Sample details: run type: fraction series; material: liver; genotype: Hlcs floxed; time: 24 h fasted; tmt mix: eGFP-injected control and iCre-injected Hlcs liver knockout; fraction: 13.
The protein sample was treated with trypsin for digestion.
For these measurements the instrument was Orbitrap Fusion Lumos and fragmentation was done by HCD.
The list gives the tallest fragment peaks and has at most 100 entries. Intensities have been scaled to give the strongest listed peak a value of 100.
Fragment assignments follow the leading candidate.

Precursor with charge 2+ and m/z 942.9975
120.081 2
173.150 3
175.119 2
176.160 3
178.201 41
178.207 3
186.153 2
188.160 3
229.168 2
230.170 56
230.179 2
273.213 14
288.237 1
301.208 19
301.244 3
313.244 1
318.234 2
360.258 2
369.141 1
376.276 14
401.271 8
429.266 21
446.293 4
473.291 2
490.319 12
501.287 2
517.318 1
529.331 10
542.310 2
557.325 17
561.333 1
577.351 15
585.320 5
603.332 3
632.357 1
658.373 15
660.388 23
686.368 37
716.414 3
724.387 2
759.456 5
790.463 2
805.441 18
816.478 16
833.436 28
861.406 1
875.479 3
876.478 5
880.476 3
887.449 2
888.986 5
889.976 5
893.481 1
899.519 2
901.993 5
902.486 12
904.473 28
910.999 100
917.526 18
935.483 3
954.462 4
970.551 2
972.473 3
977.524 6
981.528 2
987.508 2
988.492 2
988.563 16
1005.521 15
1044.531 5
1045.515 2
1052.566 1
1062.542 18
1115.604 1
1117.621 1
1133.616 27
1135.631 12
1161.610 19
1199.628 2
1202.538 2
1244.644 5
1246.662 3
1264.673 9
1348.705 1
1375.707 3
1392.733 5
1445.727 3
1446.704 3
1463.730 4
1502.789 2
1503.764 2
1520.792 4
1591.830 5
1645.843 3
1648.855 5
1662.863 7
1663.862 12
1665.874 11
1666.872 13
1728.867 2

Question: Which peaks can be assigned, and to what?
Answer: 376.276 y1, 490.319 y2, 577.351 y3, 724.387 y4, 880.476 y6, 981.528 y7, 1052.566 y8, 1199.628 y9, 301.208 b1, 429.266 b2, 557.325 b3, 686.368 b4, 833.436 b5, 904.473 b6, 1005.521 b7, 1062.542 b8, 1161.610 b9, 473.291 y2-NH3, 660.388 y4-CH4SO, 759.456 y5-CH4SO, 805.441 y5-H2O, 816.478 y6-CH4SO, 917.526 y7-CH4SO, 988.563 y8-CH4SO, 1135.631 y9-CH4SO, 1264.673 y10-CH4SO, 1392.733 y11-CH4SO, 1520.792 y12-CH4SO, 887.449 b6-NH3, 987.508 b7-H2O, 988.492 b7-NH3, 1044.531 b8-H2O, 1045.515 b8-NH3, 1244.644 b10-CH4SO, 1445.727 b12-CH4SO, 273.213 a1, 401.271 a2, 529.331 a3, 658.373 a4, 876.478 a6, 977.524 a7, 1133.616 a9, 910.999 precursor-CH4SO++, 120.081 F immonium, 230.170 cleaved tag

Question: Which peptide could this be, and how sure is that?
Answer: (+229.16)-AQQEFATGVM(+15.99)SNK(+229.16) (very strong)

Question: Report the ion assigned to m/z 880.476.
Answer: The ion at m/z 880.476 is y6, corresponding to the last 6 residues (GVMSNK), charge 1+.

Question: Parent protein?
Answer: Secretory carrier-associated membrane protein 1 (Scamp1, Q8K021), residues 299 to 311.

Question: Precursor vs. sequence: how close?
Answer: The calculated m/z equals 942.9981; accordingly, the error equals -0.7 ppm.

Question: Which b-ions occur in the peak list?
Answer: b1, b2, b3, b4, b5, b6, b7, b8 and b9.